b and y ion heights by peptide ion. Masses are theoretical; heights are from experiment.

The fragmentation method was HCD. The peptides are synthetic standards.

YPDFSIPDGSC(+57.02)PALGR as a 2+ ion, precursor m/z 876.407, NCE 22
[
m/z 232.140 (I=3.0) y2
m/z 376.150 (I=4.0) b3
m/z 513.314 (I=3.0) y5
m/z 523.219 (I=6.0) b4
m/z 610.251 (I=5.0) b5
m/z 673.345 (I=2.0) y6
m/z 723.335 (I=54.0) b6
m/z 794.875 (I=7.0) y15^2+
m/z 817.398 (I=11.0) y8
m/z 932.425 (I=2.0) y9
m/z 935.415 (I=8.0) b8
m/z 1029.478 (I=100.0) y10
m/z 1142.562 (I=5.0) y11
m/z 1229.594 (I=7.0) y12
m/z 1239.499 (I=2.0) b11
m/z 1376.663 (I=2.0) y13
]

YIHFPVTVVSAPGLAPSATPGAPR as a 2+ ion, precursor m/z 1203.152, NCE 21
[
m/z 272.172 (I=7.0) y2
m/z 414.214 (I=40.0) b3
m/z 497.283 (I=17.0) y5
m/z 561.282 (I=100.0) b4
m/z 598.331 (I=4.0) y6
m/z 757.403 (I=10.0) b6
m/z 853.453 (I=29.0) y9
m/z 858.451 (I=9.0) b7
m/z 923.015 (I=3.0) y20^2+
m/z 924.490 (I=14.0) y10
m/z 957.519 (I=24.0) b8
m/z 996.549 (I=14.0) y21^2+
m/z 1037.574 (I=2.0) y11
m/z 1056.588 (I=25.0) b9
m/z 1065.079 (I=37.0) y22^2+
m/z 1094.595 (I=2.0) y12
m/z 1143.620 (I=13.0) b10
m/z 1191.648 (I=87.0) y13
m/z 1214.657 (I=49.0) b11
m/z 1262.685 (I=17.0) y14
m/z 1349.717 (I=24.0) y15
m/z 1448.786 (I=23.0) y16
m/z 1481.815 (I=7.0) b14
m/z 1547.854 (I=6.0) y17
m/z 1552.852 (I=12.0) b15
m/z 1648.902 (I=9.0) y18
m/z 1649.905 (I=5.0) b16
m/z 1845.023 (I=54.0) y20
m/z 1909.022 (I=6.0) b19
m/z 1992.091 (I=7.0) y21
]

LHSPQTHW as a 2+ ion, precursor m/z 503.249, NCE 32
[
m/z 205.097 (I=19.0) y1
m/z 251.150 (I=100.0) b2
m/z 338.182 (I=28.0) b3
m/z 342.156 (I=29.0) y2
m/z 443.204 (I=20.0) y3
m/z 446.707 (I=39.0) y7^2+
m/z 571.262 (I=3.0) y4
m/z 664.341 (I=6.0) b6
m/z 668.315 (I=39.0) y5
m/z 755.347 (I=61.0) y6
m/z 801.400 (I=11.0) b7
]